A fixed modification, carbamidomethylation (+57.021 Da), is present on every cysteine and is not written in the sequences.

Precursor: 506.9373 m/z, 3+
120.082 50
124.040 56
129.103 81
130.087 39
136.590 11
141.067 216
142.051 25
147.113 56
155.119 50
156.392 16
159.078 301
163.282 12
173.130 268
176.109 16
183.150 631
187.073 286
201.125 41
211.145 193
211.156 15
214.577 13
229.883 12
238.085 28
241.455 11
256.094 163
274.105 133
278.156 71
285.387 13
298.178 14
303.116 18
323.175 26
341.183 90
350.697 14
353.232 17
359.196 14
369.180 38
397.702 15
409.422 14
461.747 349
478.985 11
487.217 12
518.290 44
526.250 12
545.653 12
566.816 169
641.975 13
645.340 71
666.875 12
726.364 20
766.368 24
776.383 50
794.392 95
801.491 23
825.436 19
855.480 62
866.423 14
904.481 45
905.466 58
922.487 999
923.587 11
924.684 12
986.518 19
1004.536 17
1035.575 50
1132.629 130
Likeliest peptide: GESIPIPVRYEMK (99%)
Molecular formula: C68H111N17O20S | Calculated mass: 1517.7912 Da | Error: -0.7 ppm | Intensity explained: 80% | Observed mass: 1517.790 Da
Labelled peaks:
mz,ion
922.487,y7
183.150,int(IP-CO)
461.747,y7²⁺
159.078,a2
187.073,b2
173.130,int(SI-CO)
211.145,int(IP)
566.816,y9²⁺
256.094,b3-H2O
274.105,b3
1132.629,y9
129.103,y1-H2O
645.340,int(PVRYE)
278.156,y2
905.466,y7-NH3
147.113,y1
776.383,int(PVRYEM)
1035.575,y8
904.481,y7-H2O
518.290,y8²⁺
201.125,int(SI)
130.087,y1-NH3
369.180,b4-H2O
726.364,y5
825.436,y6
353.232,int(PVR)
298.178,int(SIP)
666.875,y11²⁺

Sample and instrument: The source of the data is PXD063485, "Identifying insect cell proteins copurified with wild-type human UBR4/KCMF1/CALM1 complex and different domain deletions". Sample from Trichoplusia ni. Conditions of this sample: strain: High Five cells; material: purified recombinant human UBR4/KCMF1/CALM1 complex with copurified insect proteins; extract: HisTrap affinity and size-exclusion purification. Peptides were generated by digestion with trypsin. The instrument in this experiment was Orbitrap Exploris 480; ions were fragmented by HCD.